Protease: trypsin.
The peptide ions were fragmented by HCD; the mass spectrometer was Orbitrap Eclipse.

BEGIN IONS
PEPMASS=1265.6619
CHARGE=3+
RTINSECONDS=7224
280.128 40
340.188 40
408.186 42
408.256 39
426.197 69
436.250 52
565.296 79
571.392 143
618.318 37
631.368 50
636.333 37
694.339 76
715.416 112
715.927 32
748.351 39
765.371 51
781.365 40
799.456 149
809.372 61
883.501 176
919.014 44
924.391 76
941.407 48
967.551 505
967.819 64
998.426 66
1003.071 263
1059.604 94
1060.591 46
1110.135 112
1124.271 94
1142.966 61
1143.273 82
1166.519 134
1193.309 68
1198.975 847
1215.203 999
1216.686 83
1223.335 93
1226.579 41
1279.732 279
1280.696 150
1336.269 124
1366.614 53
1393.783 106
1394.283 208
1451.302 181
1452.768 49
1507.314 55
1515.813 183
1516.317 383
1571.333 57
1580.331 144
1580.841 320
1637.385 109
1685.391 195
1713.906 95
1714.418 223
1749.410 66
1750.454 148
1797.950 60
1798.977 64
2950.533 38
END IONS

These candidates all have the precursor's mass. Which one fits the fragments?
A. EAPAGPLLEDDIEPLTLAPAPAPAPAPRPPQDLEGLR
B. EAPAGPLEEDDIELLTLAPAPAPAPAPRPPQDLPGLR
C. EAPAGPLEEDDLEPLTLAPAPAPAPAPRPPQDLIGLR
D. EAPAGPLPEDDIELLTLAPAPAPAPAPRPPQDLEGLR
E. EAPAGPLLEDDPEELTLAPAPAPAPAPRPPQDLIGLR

C. Totals of matched b and y ions: 7 for A, 15 for B, 25 for C, 7 for D and 17 for E.

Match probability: 0.99
Marked peaks: 571.39 (y5), 631.37 (y11 2+), 715.42 (y13 2+), 799.46 (y15 2+), 883.50 (y17 2+), 919.01 (y18 2+), 967.55 (y19 2+), 1003.07 (y20 2+), 1059.60 (y21 2+), 1110.14 (y22 2+), 1215.20 (y24 2+), 1279.73 (y25 2+), 1336.27 (y26 2+), 1393.78 (y27 2+), 1451.30 (y28 2+), 1515.81 (y29 2+), 1580.33 (y30 2+), 1685.39 (y32 2+), 1713.91 (y33 2+), 1749.41 (y34 2+), 1797.95 (y35 2+), 1198.98 (y35 3+), 426.20 (b5), 636.33 (b7), 765.37 (b8), 1366.61 (b13), 1507.31 (y29-NH3 2+), 1571.33 (y30-H2O 2+), 280.13 (b3-H2O), 408.19 (b5-H2O), 618.32 (b7-H2O), 340.19 (int. PLE), 565.30 (int. PAGPLE), 1394.28 (y27 2+ 13C), 1516.32 (y29 2+ 13C), 1580.84 (y30 2+ 13C), 1714.42 (y33 2+ 13C)